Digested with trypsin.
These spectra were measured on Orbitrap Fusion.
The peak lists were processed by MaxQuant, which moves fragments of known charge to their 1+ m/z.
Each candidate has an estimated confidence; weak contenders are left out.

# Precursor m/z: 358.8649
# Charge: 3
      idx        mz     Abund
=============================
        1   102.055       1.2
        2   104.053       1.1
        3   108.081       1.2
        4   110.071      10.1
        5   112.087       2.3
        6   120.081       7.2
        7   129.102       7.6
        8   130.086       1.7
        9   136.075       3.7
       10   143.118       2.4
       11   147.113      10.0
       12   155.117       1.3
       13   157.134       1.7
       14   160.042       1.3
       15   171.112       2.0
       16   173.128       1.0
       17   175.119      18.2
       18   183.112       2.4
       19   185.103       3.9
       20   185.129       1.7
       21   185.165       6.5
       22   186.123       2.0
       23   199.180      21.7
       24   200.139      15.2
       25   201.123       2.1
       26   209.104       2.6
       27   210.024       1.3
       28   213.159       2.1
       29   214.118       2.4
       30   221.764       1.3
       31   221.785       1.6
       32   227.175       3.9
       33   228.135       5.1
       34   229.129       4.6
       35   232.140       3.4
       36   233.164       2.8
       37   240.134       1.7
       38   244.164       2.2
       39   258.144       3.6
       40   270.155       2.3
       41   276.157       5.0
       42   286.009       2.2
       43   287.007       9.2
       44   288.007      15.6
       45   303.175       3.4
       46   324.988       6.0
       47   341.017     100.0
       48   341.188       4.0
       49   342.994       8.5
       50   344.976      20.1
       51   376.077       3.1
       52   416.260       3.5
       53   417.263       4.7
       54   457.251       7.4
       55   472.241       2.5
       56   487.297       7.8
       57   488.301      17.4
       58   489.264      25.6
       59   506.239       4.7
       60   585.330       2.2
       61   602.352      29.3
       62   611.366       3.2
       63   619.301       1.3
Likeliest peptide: HAVLDGLHGR [favoured]
Peak labels: Imm-H = 110.07, Imm-R-NH3 = 112.09, y1+ = 175.12, y3++ = 185.10, b2+ = 209.10, y2+ = 232.14, y5++ = 270.16